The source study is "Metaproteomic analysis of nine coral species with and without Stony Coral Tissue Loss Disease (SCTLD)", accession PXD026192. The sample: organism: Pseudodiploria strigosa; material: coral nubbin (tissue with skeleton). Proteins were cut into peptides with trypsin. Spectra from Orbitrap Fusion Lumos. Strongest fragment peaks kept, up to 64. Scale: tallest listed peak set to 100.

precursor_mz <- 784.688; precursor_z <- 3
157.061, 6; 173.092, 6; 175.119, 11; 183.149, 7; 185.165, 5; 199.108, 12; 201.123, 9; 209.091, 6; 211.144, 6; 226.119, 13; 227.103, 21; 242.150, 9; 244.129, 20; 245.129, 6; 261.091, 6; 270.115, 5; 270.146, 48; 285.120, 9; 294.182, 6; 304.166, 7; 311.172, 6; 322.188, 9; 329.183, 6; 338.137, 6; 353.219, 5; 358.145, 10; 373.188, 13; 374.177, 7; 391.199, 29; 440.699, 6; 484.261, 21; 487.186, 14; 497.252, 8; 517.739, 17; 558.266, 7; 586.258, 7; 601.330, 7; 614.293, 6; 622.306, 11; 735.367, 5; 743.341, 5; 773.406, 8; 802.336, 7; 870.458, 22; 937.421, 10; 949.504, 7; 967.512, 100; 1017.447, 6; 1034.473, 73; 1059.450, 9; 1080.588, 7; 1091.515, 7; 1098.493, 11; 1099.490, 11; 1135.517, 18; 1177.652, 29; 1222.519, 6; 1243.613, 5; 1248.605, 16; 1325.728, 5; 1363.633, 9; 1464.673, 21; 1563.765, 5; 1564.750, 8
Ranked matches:
1) SSQPEMEVTDLTPGHEYEFR	99%
Theoretical neutral mass: 2351.0376 Da
Cleavages seen: 13 of 19
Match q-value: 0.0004
Neutral mass: 2351.042 Da
Order taken from the database: S1-E7
Ions assigned: b2-18 at 157.061 | y1 at 175.119 | y3^2 at 226.119 | b3-18 at 285.120 | y2 at 322.188 | internal-PEM at 358.145 | y6^2 at 440.699 | internal-PEME at 487.186 | y8^2 at 517.739 | internal-PEMEV at 586.258 | y4 at 614.293 | y5 at 743.341 | y7 at 937.421 | y8-17 at 1017.447 | y8 at 1034.473 | y9 at 1135.517 | y10 at 1248.605 | y11 at 1363.633 | y12 at 1464.673 | y13 at 1563.765